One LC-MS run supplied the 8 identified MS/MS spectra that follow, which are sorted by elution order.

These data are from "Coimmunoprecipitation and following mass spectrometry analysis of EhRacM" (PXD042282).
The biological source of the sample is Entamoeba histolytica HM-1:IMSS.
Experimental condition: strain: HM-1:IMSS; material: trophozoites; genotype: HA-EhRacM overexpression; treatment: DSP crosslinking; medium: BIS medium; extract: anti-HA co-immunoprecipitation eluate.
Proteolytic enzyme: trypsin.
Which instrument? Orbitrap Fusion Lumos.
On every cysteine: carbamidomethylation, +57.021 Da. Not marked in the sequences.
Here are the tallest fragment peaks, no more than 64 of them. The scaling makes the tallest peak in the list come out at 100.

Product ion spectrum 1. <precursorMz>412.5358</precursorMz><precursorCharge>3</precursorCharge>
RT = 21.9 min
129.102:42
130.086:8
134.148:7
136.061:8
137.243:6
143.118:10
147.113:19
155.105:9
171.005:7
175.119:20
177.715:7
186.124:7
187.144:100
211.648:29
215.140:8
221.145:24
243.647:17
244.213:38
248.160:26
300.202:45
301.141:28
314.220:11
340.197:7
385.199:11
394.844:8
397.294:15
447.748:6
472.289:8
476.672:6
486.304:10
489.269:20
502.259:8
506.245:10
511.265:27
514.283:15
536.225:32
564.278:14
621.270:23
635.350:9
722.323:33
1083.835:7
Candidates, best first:
* M[Oxidation]RPLTDEETK (high, 99%)
Calculated monoisotopic mass: 1234.5864 Da; Precursor error: -0.6 ppm; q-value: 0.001; Precursor neutral mass: 1234.586 Da
Assignments: 129.102 = y1-H2O | 130.086 = y1-NH3 | 147.113 = y1 | 248.160 = y2 | 506.245 = y4 | 514.283 = b4 | 621.270 = y5 | 722.323 = y6

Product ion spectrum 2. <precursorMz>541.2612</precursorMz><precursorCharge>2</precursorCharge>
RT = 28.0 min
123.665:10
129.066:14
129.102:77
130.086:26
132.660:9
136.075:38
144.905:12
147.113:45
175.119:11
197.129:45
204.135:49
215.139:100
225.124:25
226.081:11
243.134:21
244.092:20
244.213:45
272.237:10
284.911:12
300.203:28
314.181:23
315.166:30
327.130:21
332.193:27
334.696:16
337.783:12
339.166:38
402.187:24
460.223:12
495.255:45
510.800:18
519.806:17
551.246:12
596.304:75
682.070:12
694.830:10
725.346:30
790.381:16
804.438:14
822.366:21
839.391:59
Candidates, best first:
* ELNETYQGK (high, 99%)
Calculated monoisotopic mass: 1080.5088 Da; Precursor error: -0.8 ppm; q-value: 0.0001; From protein: Uncharacterized protein (EHI_140150, C4M464); Location: 228-236; Precursor neutral mass: 1080.508 Da
Assignments: 129.102 = y1-H2O | 130.086 = y1-NH3 | 136.075 = imm(Y) | 147.113 = y1 | 204.135 = y2 | 215.139 = a2 | 225.124 = b2-H2O | 226.081 = int. NE-H2O | 243.134 = b2 | 244.092 = int. NE | 314.181 = y3-H2O | 315.166 = y3-NH3 | 332.193 = y3 | 339.166 = b3-H2O | 495.255 = y4 | 596.304 = y5 | 725.346 = y6 | 822.366 = y7-NH3 | 839.391 = y7

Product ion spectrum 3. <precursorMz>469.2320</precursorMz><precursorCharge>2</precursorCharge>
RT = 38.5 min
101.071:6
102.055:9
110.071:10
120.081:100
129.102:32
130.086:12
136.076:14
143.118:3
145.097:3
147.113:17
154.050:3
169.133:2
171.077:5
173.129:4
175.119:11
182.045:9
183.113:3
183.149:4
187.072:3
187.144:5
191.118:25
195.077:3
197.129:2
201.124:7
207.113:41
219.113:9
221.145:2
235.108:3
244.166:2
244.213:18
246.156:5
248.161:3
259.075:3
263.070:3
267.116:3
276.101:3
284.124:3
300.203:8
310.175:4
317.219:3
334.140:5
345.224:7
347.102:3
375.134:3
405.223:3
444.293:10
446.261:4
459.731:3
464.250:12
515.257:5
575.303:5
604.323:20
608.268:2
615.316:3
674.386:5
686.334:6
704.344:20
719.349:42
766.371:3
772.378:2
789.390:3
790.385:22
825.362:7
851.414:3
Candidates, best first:
* FADCVVAR (high, 99%)
Calculated monoisotopic mass: 936.4487 Da; Precursor error: +0.8 ppm; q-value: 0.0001; From protein: Nucleolar phosphoprotein Nopp34, putative (EHI_068680, C4LU58); Location: 68-75; Precursor neutral mass: 936.449 Da
Assignments: 120.081 = imm(F) | 175.119 = y1 | 187.072 = int. AD | 191.118 = a2 | 219.113 = b2 | 246.156 = y2 | 334.140 = b3 | 345.224 = y3 | 347.102 = int. ADC | 375.134 = int. DCV | 444.293 = y4 | 604.323 = y5 | 719.349 = y6 | 772.378 = y7-H2O | 790.385 = y7

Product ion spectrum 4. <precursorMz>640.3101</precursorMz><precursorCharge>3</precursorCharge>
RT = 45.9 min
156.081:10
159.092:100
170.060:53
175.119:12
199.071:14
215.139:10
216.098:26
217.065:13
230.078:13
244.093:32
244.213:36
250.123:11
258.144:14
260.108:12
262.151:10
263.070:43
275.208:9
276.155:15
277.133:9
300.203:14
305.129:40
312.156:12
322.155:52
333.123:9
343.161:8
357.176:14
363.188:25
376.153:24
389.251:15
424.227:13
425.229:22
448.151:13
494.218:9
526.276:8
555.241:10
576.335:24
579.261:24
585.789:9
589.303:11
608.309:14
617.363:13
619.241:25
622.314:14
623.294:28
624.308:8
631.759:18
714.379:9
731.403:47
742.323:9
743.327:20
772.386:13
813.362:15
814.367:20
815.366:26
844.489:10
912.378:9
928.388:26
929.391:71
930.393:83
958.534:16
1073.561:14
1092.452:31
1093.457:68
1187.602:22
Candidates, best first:
* M[Oxidation]DINEINDNINEVNKK (high, 99%)
Calculated monoisotopic mass: 1917.9102 Da; Precursor error: -0.9 ppm; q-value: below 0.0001; From protein: Uncharacterized protein (EHI_035820, C4LY09); Location: 289-304; Precursor neutral mass: 1917.908 Da
Assignments: 199.071 = b2-CH4SO | 263.070 = b2 | 275.208 = y2 | 312.156 = b3-CH4SO | 376.153 = b3 | 389.251 = y3 | 555.241 = b5-CH4SO | 585.789 = y10-NH3++ | 617.363 = y5 | 619.241 = b5 | 714.379 = y6-NH3 | 731.403 = y6 | 772.386 = y13++ | 844.489 = y7 | 958.534 = y8 | 1073.561 = y9 | 1187.602 = y10
Apparently also in the isolation window: WYDAYSESEK/2 at m/z 639.27, with 276.155 = y2 | 363.188 = y3 | 579.261 = y5 | 742.323 = y6 | 813.362 = y7 | 928.388 = y8

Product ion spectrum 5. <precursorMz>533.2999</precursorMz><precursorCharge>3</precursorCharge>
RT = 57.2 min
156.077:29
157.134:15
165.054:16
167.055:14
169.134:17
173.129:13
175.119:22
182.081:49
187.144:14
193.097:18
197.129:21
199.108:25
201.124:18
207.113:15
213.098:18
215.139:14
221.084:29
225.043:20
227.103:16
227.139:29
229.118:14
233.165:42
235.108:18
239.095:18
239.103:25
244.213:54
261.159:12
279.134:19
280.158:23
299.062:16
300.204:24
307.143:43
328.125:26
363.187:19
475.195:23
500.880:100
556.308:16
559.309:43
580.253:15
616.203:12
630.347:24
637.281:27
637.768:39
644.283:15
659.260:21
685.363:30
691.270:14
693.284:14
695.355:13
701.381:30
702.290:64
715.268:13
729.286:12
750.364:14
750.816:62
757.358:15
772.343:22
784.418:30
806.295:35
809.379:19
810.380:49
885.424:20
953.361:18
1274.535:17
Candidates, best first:
* DKLAQIDLAAPVSEK (fairly high, 90%)
Calculated monoisotopic mass: 1596.8723 Da; Precursor error: +3.5 ppm; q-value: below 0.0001; From protein: AP-3 complex subunit delta (EHI_164810, C4M1X4); Location: 777-791; Precursor neutral mass: 1596.878 Da
Assignments: 227.103 = b2-NH3 | 280.158 = y5++ | 363.187 = y3 | 556.308 = b5 | 559.309 = y5 | 630.347 = y6 | 701.381 = y7 | 784.418 = b7

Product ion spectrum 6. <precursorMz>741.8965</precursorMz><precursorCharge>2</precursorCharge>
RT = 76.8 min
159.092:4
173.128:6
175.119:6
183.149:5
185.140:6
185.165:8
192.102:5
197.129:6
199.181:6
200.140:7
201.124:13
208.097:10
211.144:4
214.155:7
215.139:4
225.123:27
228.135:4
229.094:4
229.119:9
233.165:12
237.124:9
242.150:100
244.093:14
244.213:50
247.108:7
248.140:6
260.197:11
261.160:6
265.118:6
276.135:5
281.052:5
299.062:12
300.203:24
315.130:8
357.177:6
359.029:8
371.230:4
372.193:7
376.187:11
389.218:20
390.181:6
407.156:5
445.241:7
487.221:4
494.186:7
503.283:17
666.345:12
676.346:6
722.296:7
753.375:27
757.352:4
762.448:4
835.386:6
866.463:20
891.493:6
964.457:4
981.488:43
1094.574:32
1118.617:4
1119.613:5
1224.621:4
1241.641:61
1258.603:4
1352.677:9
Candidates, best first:
* LQFLDLSYNEIK (high, 99%)
Calculated monoisotopic mass: 1481.7766 Da; Precursor error: +1.2 ppm; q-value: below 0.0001; From protein: Leucine-rich repeat containing protein (EHI_073680, C4LXM8); Location: 173-184; Precursor neutral mass: 1481.778 Da
Assignments: 173.128 = int. LS-CO | 201.124 = int. LS | 214.155 = a2 | 225.123 = b2-NH3 | 229.119 = int. LD | 233.165 = int. FL-CO | 242.150 = b2 | 244.093 = int. NE | 248.140 = int. QF-CO | 260.197 = y2 | 261.160 = int. FL | 276.135 = int. QF | 357.177 = int. NEI | 371.230 = y3-H2O | 372.193 = b3-NH3 | 376.187 = int. FLD | 389.218 = b3 | 407.156 = int. YNE | 494.186 = int. SYNE | 503.283 = y4 | 666.345 = y5 | 676.346 = y11-H2O++ | 753.375 = y6 | 866.463 = y7 | 964.457 = y8-NH3 | 981.488 = y8 | 1094.574 = y9 | 1224.621 = y10-NH3 | 1241.641 = y10 | 1352.677 = y11-NH3

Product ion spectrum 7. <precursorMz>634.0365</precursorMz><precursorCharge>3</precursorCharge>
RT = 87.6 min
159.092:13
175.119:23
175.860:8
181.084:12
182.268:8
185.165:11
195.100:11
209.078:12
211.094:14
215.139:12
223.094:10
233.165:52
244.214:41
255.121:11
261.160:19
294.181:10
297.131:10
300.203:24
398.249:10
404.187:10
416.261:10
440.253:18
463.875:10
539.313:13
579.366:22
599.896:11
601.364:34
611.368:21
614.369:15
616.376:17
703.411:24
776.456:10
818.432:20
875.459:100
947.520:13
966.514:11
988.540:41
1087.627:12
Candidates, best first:
* FILPTIQVLGDSSILQR (high, 99%)
Calculated monoisotopic mass: 1899.0829 Da; Precursor error: +2.5 ppm; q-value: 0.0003; From protein: Uncharacterized protein (EHI_161640, C4MBF5); Location: 133-149; Precursor neutral mass: 1899.088 Da
Assignments: 175.119 = y1 | 215.139 = int. TI | 233.165 = a2 | 261.160 = b2 | 398.249 = y3-H2O | 416.261 = y3 | 440.253 = int. PTIQ | 616.376 = y5 | 703.411 = y6 | 818.432 = y7 | 875.459 = y8 | 988.540 = y9

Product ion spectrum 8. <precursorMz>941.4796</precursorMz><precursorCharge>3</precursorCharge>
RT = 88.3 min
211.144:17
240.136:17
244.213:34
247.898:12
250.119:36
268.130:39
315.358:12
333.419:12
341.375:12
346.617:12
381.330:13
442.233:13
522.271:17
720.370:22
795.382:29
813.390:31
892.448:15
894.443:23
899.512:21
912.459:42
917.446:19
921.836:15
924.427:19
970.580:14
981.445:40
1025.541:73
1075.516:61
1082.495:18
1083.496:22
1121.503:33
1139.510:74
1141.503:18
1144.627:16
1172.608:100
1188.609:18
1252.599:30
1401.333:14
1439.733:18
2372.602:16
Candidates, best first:
* DNIVFHSVLFPSTLLGTGESWTM[Oxidation]VR (high, 99%)
Calculated monoisotopic mass: 2821.4109 Da; Precursor error: +2.1 ppm; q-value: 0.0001; From protein: methionine--tRNA ligase (EHI_079860, C4M2K7); Location: 304-328; Precursor neutral mass: 2821.417 Da
Assignments: 442.233 = b4 | 522.271 = y4 | 720.370 = b13-H2O++ | 795.382 = y6 | 813.390 = b7 | 894.443 = b8-H2O | 912.459 = b8 | 917.446 = y8-CH4SO | 924.427 = y7 | 981.445 = y8 | 1025.541 = b9 | 1075.516 = y10-CH4SO | 1082.495 = y9 | 1083.496 = y9 13C | 1121.503 = y10-H2O | 1139.510 = y10 | 1172.608 = b10 | 1188.609 = y11-CH4SO | 1252.599 = y11 | 1439.733 = b13-H2O